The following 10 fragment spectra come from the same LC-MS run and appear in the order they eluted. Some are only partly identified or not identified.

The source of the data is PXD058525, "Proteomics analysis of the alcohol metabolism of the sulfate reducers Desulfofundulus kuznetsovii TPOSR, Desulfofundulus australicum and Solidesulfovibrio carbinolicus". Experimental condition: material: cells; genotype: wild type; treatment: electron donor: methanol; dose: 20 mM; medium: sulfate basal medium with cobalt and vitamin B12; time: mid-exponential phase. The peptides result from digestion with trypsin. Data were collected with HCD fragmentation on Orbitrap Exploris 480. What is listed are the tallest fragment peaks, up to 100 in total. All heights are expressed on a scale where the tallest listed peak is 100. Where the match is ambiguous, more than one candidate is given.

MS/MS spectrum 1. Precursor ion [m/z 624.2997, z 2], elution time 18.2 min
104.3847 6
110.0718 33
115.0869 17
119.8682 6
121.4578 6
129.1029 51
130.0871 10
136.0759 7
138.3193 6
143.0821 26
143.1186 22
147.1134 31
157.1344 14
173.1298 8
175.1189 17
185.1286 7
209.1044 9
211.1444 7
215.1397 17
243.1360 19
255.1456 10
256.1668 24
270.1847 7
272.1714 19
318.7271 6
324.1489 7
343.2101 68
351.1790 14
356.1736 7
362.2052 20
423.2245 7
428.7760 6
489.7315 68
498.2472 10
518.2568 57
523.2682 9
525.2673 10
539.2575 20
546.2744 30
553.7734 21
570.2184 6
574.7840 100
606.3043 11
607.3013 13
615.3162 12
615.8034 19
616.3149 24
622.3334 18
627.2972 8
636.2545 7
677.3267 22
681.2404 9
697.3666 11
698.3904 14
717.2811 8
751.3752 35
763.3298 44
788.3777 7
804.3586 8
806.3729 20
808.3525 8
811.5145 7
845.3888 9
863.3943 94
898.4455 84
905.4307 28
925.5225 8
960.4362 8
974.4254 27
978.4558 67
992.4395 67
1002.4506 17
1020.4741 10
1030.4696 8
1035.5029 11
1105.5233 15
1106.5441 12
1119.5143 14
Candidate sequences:
* AAIEGETH(+15.99)EFK 0.75
Neutral mass: 1246.585 Da
Labelled peaks: 147.1134 = y1, 423.2245 = y3, 677.3267 = y5, 806.3729 = y6, 863.3943 = y7, 992.4395 = y8, 1105.5233 = y9, 143.0821 = b2, 256.1668 = b3, 129.1029 = y1-H2O, 130.0871 = y1-NH3, 845.3888 = y7-H2O, 974.4254 = y8-H2O, 115.0869 = a2, 110.0718 = Imm-H

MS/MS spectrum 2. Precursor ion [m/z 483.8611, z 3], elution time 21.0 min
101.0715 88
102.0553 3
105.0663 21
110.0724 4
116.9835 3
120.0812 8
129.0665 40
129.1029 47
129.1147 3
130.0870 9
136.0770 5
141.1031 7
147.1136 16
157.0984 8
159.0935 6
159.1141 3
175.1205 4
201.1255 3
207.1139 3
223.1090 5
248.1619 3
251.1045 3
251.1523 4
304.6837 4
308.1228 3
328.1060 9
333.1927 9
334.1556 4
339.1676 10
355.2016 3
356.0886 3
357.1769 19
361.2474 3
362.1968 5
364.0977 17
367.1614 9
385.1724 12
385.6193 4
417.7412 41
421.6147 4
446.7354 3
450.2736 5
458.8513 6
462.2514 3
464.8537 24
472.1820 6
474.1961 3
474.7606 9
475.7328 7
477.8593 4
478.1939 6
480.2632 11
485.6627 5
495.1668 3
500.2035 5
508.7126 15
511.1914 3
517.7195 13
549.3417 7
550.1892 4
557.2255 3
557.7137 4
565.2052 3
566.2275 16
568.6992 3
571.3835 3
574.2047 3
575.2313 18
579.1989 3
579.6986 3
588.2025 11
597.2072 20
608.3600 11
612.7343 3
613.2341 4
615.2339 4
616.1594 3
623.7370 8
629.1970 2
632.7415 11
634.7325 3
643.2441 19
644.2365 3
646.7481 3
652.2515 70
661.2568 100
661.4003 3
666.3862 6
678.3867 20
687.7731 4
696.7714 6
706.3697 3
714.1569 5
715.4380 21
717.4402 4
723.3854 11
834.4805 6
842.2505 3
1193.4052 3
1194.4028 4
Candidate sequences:
* GAGDDSADDKFWK with a calcium ion in place of two protons (+37.947 Da); the site is not settled 0.90
From protein: sulfate adenylyltransferase (sat, A0A4P6HMC6)
Location: 138-150
Neutral mass: 1448.561 Da
Labelled peaks: 147.1136 = y1, 333.1927 = y2, 480.2632 = y3, 608.3600 = y4, 304.6837 = y4++, 723.3854 = y5, 362.1968 = y5++, 474.1961 = y7++, 517.7195 = y8++, 575.2313 = y9++, 632.7415 = y10++, 661.2568 = y11++, 696.7714 = y12++, 464.8537 = y12+++, 129.0665 = b2, 574.2047 = b7, 485.6627 = b10++, 129.1029 = y1-H2O, 130.0870 = y1-NH3, 462.2514 = y3-H2O, 706.3697 = y5-NH3, 508.7126 = y8-H2O++, 566.2275 = y9-H2O++, 623.7370 = y10-H2O++, 652.2515 = y11-H2O++, 687.7731 = y12-H2O++, 550.1892 = b11-H2O++, 101.0715 = a2, 477.8593 = p-H2O+++, 334.1556 = internal-FW, 120.0812 = Imm-F, 159.0935 = Imm-W, 478.1939 = p-H2O+++ isotope

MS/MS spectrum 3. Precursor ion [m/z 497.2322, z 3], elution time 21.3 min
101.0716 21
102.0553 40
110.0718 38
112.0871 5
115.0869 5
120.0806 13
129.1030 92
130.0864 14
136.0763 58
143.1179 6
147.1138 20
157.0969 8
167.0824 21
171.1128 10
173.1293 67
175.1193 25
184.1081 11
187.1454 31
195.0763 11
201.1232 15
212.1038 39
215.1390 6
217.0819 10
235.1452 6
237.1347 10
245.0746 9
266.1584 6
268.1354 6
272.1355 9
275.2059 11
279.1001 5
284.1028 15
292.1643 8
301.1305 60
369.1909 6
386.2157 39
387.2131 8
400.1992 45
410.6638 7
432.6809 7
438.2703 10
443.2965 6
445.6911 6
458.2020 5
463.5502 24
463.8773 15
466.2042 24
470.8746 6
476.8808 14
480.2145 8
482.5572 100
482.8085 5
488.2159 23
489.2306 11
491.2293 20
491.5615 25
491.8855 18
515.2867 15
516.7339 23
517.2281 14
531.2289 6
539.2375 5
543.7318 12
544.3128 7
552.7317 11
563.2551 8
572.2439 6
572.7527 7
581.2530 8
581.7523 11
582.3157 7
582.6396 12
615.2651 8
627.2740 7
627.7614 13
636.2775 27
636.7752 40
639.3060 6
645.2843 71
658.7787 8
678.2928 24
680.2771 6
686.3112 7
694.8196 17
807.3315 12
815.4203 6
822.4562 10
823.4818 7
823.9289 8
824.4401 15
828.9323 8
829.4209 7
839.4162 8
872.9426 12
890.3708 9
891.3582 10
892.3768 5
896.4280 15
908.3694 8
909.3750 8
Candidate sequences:
* TVQEFFGKEPNR plus a calcium ion in place of two protons (+37.947 Da), site not determined 0.90
From protein: Chaperone protein DnaK (dnaK, A0A4P6HJ80)
Location: 345-356
Neutral mass: 1488.675 Da
Labelled peaks: 175.1193 = y1, 386.2157 = y3, 581.2530 = y9++, 645.2843 = y10++, 694.8196 = y11++, 463.5502 = y11+++, 201.1232 = b2, 488.2159 = b8++, 552.7317 = b9++, 272.1355 = y2-NH3, 369.1909 = y3-NH3, 572.2439 = y9-H2O++, 636.2775 = y10-H2O++, 636.7752 = y10-NH3++, 686.3112 = y11-NH3++, 543.7318 = b9-H2O++, 173.1293 = a2, 491.2293 = p-H2O+++, 491.5615 = p-NH3+++, 101.0716 = Imm-Q, 102.0553 = Imm-E, 112.0871 = Imm-R-NH3, 120.0806 = Imm-F, 581.7523 = y9++ isotope

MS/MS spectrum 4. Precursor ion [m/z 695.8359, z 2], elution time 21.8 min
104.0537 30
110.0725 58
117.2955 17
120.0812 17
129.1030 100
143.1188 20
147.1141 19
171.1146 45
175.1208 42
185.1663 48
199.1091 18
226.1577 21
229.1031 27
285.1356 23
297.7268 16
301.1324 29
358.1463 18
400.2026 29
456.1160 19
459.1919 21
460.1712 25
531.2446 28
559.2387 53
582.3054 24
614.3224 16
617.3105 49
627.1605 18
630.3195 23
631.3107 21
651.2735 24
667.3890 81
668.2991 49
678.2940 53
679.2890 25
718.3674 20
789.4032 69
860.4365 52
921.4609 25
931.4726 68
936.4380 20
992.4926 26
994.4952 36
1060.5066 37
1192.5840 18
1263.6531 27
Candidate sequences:
* TPMEAAATPVMDR with an M+1 precursor 0.99
Monoisotopic mass: 1388.6428 Da
From protein: Cofactor-independent phosphoglycerate mutase (C3Y92_13270, A0A4P6HND2)
Location: 37-49
Neutral mass: 1389.657 Da (M+1 peak)
Labelled peaks: 175.1208 = y1, 617.3105 = y5, 718.3674 = y6, 789.4032 = y7, 860.4365 = y8, 931.4726 = y9, 1060.5066 = y10, 199.1091 = b2, 459.1919 = b4, 171.1146 = a2, 358.1463 = internal-PME, 104.0537 = Imm-M

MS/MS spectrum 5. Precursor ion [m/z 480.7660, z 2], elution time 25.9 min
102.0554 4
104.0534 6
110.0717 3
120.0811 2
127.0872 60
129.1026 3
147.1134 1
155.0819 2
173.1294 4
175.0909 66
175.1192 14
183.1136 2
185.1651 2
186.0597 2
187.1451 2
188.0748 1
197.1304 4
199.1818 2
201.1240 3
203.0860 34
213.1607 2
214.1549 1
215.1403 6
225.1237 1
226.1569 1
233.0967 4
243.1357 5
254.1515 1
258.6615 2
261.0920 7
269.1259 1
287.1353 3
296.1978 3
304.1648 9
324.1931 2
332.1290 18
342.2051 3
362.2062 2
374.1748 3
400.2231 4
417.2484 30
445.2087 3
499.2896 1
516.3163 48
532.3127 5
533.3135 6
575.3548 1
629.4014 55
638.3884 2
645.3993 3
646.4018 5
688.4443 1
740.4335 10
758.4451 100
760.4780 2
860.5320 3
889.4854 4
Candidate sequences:
* AMELVIER 0.99
Monoisotopic mass: 959.5110 Da
From protein: UDP-N-acetylglucosamine pyrophosphorylase (C3Y92_20495, A0A4P6HQQ7)
Location: 185-192
Neutral mass: 959.517 Da
Labelled peaks: 175.1192 = y1, 304.1648 = y2, 417.2484 = y3, 516.3163 = y4, 258.6615 = y4++, 629.4014 = y5, 758.4451 = y6, 889.4854 = y7, 203.0860 = b2, 332.1290 = b3, 445.2087 = b4, 287.1353 = y2-NH3, 400.2231 = y3-NH3, 499.2896 = y4-NH3, 740.4335 = y6-H2O, 175.0909 = a2, 185.1651 = internal-LV-CO, 213.1607 = internal-LV, 215.1403 = internal-EL-CO, 225.1237 = internal-EL-H2O, 233.0967 = internal-ME-CO, 243.1357 = internal-EL, 261.0920 = internal-ME, 324.1931 = internal-ELV-H2O, 342.2051 = internal-ELV, 374.1748 = internal-MEL, 102.0554 = Imm-E, 104.0534 = Imm-M

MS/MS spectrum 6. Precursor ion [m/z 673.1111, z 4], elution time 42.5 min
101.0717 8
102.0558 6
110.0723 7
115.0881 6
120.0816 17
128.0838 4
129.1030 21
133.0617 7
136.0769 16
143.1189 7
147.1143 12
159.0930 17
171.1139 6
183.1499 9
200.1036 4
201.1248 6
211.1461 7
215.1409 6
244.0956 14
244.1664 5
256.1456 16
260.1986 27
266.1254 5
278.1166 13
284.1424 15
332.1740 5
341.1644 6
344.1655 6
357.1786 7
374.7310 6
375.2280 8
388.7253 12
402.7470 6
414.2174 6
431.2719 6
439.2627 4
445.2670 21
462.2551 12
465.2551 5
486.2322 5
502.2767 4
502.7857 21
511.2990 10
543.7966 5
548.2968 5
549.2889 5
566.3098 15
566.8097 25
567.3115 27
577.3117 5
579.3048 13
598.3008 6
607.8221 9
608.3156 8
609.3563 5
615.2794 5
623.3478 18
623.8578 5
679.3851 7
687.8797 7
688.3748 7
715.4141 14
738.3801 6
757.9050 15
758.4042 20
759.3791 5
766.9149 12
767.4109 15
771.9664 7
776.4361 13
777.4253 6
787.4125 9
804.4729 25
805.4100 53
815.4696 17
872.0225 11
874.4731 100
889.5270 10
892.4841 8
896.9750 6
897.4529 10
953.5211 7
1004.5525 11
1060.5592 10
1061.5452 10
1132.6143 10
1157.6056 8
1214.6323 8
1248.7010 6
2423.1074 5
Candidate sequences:
* AKHQTPLLDQLETGPWPS(-18.01)FVSDIK 0.80
Neutral mass: 2688.415 Da
Labelled peaks: 147.1143 = y1, 260.1986 = y2, 375.2280 = y3, 462.2551 = y4, 777.4253 = y7, 874.4731 = y8, 1060.5592 = y9, 1157.6056 = y10, 579.3048 = y10++, 1214.6323 = y11, 607.8221 = y11++, 465.2551 = b4, 566.3098 = b5, 776.4361 = b7, 388.7253 = b7++, 889.5270 = b8, 445.2670 = b8++, 1004.5525 = b9, 502.7857 = b9++, 1132.6143 = b10, 566.8097 = b10++, 623.3478 = b11++, 687.8797 = b12++, 766.9149 = b14++, 129.1030 = y1-H2O, 548.2968 = b5-H2O, 549.2889 = b5-NH3, 757.9050 = b14-H2O++, 758.4042 = b14-NH3++, 183.1499 = internal-PL-CO, 211.1461 = internal-PL, 244.0956 = internal-DQ, 256.1456 = internal-PW-CO, 266.1254 = internal-HQ, 284.1424 = internal-PW, 341.1644 = internal-GPW, 357.1786 = internal-LDQ, 615.2794 = internal-PS(-18.01)FVSD, 101.0717 = Imm-Q, 102.0558 = Imm-E, 110.0723 = Imm-H, 120.0816 = Imm-F, 159.0930 = Imm-W, 567.3115 = b10++ isotope, 767.4109 = b14++ isotope

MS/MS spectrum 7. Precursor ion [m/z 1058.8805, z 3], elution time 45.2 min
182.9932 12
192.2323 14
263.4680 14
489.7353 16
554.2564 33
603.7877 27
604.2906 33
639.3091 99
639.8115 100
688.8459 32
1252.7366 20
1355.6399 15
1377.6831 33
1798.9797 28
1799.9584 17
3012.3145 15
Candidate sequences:
* ERGWNTPHEVAVPDTMTGPELLALLDVGR with an M+1 precursor 0.60
Neutral mass: 3173.620 Da (M+1 peak)
Labelled peaks: 1252.7366 = y12, 489.7353 = b8++, 554.2564 = b9++, 603.7877 = b10++, 639.3091 = b11++, 688.8459 = b12++, 604.2906 = b10++ isotope, 639.8115 = b11++ isotope

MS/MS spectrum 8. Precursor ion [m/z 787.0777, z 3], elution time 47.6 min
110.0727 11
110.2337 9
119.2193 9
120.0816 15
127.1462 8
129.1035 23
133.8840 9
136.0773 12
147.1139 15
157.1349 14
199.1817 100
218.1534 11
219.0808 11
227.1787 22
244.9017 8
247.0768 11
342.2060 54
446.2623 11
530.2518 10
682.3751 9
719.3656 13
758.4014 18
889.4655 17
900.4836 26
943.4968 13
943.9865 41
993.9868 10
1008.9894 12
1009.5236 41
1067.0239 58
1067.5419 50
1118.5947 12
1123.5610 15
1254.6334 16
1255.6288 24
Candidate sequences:
* LLDMSGGGLFLHDLGLSADDLAK with an M+1 precursor 0.90
Monoisotopic mass: 2357.1937 Da
From protein: General secretion pathway protein GspE (C3Y92_17045, A0A4P6HP28)
Location: 291-313
Neutral mass: 2358.211 Da (M+1 peak)
Labelled peaks: 147.1139 = y1, 218.1534 = y2, 446.2623 = y4, 719.3656 = y7, 889.4655 = y9, 1254.6334 = y12, 943.4968 = y19++, 1008.9894 = y20++, 227.1787 = b2, 342.2060 = b3, 129.1035 = y1-H2O, 199.1817 = a2, 219.0808 = internal-MS, 247.0768 = internal-DM, 110.0727 = Imm-H, 120.0816 = Imm-F, 1255.6288 = y12 isotope

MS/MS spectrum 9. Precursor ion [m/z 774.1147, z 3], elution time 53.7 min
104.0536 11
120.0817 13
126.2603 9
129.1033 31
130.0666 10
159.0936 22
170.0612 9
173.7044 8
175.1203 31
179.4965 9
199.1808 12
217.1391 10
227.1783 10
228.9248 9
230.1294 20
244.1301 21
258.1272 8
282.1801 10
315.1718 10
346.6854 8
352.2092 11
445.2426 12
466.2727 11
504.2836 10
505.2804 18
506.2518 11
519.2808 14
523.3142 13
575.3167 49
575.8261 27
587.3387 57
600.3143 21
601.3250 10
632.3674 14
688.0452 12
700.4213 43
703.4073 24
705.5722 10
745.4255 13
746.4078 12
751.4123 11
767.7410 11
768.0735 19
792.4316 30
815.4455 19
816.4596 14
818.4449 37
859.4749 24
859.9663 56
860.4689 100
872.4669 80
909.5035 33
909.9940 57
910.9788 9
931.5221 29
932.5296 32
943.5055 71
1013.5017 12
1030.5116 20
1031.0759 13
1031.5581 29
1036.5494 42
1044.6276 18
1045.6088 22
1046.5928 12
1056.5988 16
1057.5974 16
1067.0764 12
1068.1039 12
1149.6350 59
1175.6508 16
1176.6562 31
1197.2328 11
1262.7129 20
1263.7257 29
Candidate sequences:
* EILLHDAPFLLLAGDIPLAMR with an M+2 precursor 0.99
Monoisotopic mass: 2317.2868 Da
From protein: Phosphatase (C3Y92_15255, A0A4P6HMS8)
Location: 183-203
Neutral mass: 2319.322 Da (M+2 peak)
Labelled peaks: 175.1203 = y1, 587.3387 = y5, 700.4213 = y6, 815.4455 = y7, 872.4669 = y8, 943.5055 = y9, 1056.5988 = y10, 792.4316 = b7, 445.2426 = b8++, 1036.5494 = b9, 1149.6350 = b10, 575.3167 = b10++, 1262.7129 = b11, 282.1801 = internal-PLA, 104.0536 = Imm-M, 120.0817 = Imm-F, 1057.5974 = y10 isotope, 1263.7257 = b11 isotope

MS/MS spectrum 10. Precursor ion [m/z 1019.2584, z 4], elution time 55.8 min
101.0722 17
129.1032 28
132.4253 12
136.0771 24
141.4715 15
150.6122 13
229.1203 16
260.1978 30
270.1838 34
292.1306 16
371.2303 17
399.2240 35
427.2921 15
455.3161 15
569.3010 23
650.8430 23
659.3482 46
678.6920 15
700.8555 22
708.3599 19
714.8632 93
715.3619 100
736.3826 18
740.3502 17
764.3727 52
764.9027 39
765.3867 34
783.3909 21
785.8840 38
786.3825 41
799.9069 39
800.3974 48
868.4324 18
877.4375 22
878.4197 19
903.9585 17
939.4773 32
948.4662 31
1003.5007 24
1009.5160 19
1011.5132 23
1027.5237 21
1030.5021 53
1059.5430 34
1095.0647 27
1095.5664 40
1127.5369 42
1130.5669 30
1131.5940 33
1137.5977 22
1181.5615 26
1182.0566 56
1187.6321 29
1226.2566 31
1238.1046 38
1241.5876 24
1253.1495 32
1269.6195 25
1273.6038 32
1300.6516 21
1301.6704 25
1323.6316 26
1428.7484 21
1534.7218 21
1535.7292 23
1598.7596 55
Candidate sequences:
* LGVEPERVEQYQVAIDEYDKIPDM(+15.99)IDQFMDMVLK with an M+1 precursor 0.80
Neutral mass: 4073.004 Da (M+1 peak)
Labelled peaks: 260.1978 = y2, 736.3826 = y6, 1011.5132 = y8, 1273.6038 = y21++, 270.1838 = b3, 399.2240 = b4, 1009.5160 = b9, 1137.5977 = b10, 569.3010 = b10++, 1300.6516 = b11, 650.8430 = b11++, 714.8632 = b12++, 799.9069 = b14++, 1181.5615 = b20++, 1238.1046 = b21++, 129.1032 = y1-H2O, 371.2303 = a4, 101.0722 = Imm-Q, 136.0771 = Imm-Y, 715.3619 = b12++ isotope, 1182.0566 = b20++ isotope